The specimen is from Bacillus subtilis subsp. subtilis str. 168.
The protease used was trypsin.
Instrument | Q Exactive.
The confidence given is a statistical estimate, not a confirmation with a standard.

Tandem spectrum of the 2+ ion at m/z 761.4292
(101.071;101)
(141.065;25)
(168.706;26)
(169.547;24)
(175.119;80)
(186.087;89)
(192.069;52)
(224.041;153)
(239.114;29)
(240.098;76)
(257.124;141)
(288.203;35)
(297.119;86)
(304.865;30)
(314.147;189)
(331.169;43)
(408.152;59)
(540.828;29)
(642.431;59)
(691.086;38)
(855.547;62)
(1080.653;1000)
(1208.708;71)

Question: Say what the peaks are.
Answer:
| m/z | ion |
|---|---|
| 101.07 | Imm-Q |
| 175.12 | y1 |
| 186.09 | b2 |
| 257.12 | int. QQ |
| 288.20 | y2 |
| 297.12 | b3-NH3 |
| 314.15 | b3 |
| 540.83 | y9²⁺ |
| 642.43 | y5 |
| 855.55 | y7 |
| 1080.65 | y9 |
| 1208.71 | y10 |

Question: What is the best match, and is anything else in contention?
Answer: ANQQPQNVLQLLR (confident, 99%)

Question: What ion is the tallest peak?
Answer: Assignment for m/z 1080.653: y9, i.e. the last 9 residues (PQNVLQLLR), charge 1+.

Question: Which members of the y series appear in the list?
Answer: y1, y2, y5, y7, y9 and y10.

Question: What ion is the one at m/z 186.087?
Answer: The ion at m/z 186.087 is b2, corresponding to the first 2 residues (AN), charge 1+.